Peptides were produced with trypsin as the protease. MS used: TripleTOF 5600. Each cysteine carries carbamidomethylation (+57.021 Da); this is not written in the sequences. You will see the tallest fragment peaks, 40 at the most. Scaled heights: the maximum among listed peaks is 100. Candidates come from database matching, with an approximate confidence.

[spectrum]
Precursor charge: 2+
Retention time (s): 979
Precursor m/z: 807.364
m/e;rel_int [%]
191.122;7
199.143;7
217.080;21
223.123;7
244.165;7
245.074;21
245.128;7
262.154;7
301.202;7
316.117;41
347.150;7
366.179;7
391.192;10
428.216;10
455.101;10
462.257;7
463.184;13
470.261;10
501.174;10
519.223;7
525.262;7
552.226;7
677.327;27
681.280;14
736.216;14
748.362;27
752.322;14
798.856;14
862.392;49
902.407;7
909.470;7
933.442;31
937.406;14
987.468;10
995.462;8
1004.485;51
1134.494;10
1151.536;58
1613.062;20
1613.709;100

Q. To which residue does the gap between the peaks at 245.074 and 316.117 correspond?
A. Between the peaks lies a gap of 71.043, matching alanine (A), for which the residue mass is 71.037.

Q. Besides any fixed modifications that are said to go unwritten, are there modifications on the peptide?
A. No, there is none to report.

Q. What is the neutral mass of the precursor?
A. The calculation (m/z − 1.00728) × 2 returns 1612.713 Da.

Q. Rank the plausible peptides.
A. DEAFFAANASAQESR
Certainty: 0.99
Alternatives: none

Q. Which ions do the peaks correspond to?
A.
217.080 a2
245.074 b2
245.128 y2-NH3
262.154 y2
316.117 b3
366.179 internal-AFF
391.192 y3
463.184 b4
677.327 y6
681.280 b6
748.362 y7
752.322 b7
798.856 parent-NH3++
862.392 y8
933.442 y9
937.406 b9
987.468 y10-NH3
1004.485 y10
1151.536 y11

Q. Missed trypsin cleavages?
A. Zero missed sites.

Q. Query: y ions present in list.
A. y2, y3, y6, y7, y8, y9, y10 and y11.